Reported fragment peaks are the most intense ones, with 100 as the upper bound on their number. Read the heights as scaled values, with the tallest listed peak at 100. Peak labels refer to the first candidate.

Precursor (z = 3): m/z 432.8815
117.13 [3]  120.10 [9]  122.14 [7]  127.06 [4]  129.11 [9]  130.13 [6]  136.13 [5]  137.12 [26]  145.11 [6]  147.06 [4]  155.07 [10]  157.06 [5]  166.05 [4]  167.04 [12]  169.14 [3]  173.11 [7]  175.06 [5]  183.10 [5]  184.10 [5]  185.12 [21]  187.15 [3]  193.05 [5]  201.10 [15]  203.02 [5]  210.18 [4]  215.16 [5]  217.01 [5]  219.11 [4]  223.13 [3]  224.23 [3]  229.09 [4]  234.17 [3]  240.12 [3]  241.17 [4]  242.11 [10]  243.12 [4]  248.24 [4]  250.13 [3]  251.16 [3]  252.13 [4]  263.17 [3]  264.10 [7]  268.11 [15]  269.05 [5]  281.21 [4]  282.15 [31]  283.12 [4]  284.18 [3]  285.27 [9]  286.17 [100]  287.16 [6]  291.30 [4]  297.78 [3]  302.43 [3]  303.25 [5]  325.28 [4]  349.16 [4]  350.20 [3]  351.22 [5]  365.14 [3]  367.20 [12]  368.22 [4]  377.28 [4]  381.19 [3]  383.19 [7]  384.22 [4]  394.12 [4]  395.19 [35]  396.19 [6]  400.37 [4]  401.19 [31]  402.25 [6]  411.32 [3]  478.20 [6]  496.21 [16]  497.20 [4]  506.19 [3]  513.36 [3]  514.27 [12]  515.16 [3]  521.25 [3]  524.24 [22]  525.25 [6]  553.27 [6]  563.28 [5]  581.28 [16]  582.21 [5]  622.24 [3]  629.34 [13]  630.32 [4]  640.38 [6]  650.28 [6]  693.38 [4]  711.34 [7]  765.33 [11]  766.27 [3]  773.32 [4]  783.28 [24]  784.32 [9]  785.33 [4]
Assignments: {"185.12": "y1 +R[Label:13C(6)15N(4)]", "286.17": "y2 +T", "401.19": "y3 +D", "201.10": "y3^2", "514.27": "y4 +I", "629.34": "y5 +D", "773.32": "y7 +GS", "282.15": "b2 +R[Label:13C(6)15N(4)]D", "395.19": "b3 +L", "524.24": "b4 +E", "581.28": "b5 +G", "783.28": "b7 +SD", "167.04": "y1-H2O", "268.11": "y2-H2O", "765.33": "b7-H2O", "367.20": "a3", "496.21": "y4-H2O or a4", "396.19": "b3 isotope", "402.25": "y3 isotope", "515.16": "y4 isotope", "525.25": "b4 isotope", "582.21": "b5 isotope", "630.32": "y5 isotope", "784.32": "b7 isotope"}
Candidate peptides: {"R[Label:13C(6)15N(4)]DLEGSDIDTR[Label:13C(6)15N(4)]": 0.99}
Chemical formula: C38[13C]12H85N9[15N]8O22
Calculated mass: 1295.6220 Da
Precursor error: +0.5 ppm
Bonds covered: 9 of 10
Protein match: Exportin-2 (CSE1L, P55060)
Residues: 372-382
Protein's organism: Homo sapiens
Neutral mass: 1295.623 Da
Stretches of unproven order: R1-D2

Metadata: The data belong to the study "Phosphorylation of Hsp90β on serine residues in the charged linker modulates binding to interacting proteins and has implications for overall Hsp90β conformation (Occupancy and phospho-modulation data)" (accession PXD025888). The sample comes from Homo sapiens. Instrument of acquisition: Orbitrap Fusion. Low-resolution MS/MS; allow 0.5 m/z on fragment masses.